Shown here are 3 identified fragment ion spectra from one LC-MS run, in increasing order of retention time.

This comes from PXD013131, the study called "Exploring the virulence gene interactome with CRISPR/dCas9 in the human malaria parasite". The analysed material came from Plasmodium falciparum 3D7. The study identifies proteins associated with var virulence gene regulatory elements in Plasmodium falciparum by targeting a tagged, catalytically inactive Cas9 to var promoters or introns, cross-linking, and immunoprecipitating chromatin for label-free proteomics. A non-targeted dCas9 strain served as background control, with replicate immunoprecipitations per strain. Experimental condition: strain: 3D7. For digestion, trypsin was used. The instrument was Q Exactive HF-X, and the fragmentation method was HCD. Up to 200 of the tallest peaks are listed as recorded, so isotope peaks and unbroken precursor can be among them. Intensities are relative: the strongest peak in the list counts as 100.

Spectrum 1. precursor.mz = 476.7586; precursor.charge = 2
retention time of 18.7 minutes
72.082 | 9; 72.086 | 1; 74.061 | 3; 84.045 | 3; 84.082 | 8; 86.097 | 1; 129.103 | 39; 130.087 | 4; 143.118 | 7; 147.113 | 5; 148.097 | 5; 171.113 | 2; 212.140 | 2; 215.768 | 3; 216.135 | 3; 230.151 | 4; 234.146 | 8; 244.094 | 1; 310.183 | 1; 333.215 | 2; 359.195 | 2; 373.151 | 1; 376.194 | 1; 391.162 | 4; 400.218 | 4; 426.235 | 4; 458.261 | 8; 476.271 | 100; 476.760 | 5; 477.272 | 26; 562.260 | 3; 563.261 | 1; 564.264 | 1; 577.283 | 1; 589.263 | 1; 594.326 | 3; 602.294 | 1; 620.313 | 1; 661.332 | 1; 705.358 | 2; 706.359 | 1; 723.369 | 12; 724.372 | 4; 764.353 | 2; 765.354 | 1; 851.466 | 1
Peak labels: y1 147.113, y2 234.146, y3 333.215, y5 594.326, y6 723.369, y7 851.466, y7²⁺ 426.235, b2 230.151, b3 359.195, y1-H2O 129.103, y1-NH3 130.087, y2-H2O 216.135, y6-H2O 705.358, b2-H2O 212.140, b5-H2O 602.294, a1 74.061, precursor²⁺ 476.760, EN internal 244.094, ENF-H2O internal 373.151, ENF internal 391.162, Imm-V 72.082, Imm-E-H2O 84.045, Imm-K-NH3 84.082, y6-H2O iso1 706.359, y6 iso1 724.372
Proposed peptide: TKENFVSK
Probability correct: 99%
Intensity explained: 43%
Species: Plasmodium falciparum
Order not shown by the fragments: N4-F5

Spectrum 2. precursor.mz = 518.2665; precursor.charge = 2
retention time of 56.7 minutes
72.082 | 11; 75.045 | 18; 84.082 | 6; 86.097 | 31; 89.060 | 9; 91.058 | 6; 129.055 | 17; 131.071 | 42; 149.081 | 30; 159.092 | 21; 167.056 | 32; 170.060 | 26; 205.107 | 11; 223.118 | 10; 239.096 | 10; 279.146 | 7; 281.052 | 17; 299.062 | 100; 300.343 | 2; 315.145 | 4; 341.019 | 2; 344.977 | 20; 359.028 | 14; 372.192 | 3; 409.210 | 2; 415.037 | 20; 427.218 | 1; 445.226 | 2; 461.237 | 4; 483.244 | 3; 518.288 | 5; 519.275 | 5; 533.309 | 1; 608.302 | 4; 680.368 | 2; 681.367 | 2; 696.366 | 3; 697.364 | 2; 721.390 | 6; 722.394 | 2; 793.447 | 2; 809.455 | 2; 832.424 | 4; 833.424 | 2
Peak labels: y4 461.237, y5 608.302, y6 721.390, b2 315.145, y3-H2O 372.192, y7-NH3 832.424, Imm-K-NH3 84.082, Imm-L/I 86.097, Imm-W 159.092, y6 iso1 722.394, y7-NH3 iso1 833.424
Proposed peptide: WQLFAENK
Probability correct: 90%
Intensity explained: 17%
Species: Plasmodium falciparum
Order not shown by the fragments: W1-Q2, A5-K8

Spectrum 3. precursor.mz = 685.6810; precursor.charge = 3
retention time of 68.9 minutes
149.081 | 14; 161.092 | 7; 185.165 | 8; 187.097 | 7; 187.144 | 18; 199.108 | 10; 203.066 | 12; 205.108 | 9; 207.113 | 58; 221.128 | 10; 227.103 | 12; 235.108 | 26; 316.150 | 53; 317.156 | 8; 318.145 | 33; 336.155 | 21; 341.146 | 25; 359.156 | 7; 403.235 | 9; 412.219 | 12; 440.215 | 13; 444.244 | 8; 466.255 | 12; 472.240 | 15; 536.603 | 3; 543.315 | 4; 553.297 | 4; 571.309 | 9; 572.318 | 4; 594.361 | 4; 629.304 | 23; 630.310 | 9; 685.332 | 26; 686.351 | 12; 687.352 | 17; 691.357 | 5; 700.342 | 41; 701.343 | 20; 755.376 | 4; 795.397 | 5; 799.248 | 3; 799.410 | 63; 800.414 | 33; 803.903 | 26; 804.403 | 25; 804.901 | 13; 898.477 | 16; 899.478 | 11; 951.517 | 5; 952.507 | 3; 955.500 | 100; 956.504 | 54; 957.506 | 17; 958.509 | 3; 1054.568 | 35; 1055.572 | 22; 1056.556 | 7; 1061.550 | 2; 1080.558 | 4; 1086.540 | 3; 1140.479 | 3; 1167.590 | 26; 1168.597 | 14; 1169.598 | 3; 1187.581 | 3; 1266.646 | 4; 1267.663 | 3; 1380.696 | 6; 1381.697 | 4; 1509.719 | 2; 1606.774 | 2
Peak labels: y5 594.361, y8 951.517, y9 1080.558, y10 1167.590, y12 1380.696, y13²⁺ 755.376, y14²⁺ 803.903, b2 235.108, b3 336.155, b3-H2O 318.145, a2 207.113, VSE internal 316.150, PEN internal 341.146, PENV internal 440.215, VSE internal iso1 317.156, y14²⁺ iso1 804.403, y14²⁺ iso2 804.901, y10 iso1 1168.597, y10 iso2 1169.598, y12 iso1 1381.697
Proposed peptide: SFTLPENVSEDEIKATFK
Probability correct: 99%
Intensity explained: 33%
Species: Plasmodium falciparum
Order not shown by the fragments: S1-F2, N7-V8, D11-I13, K14-K18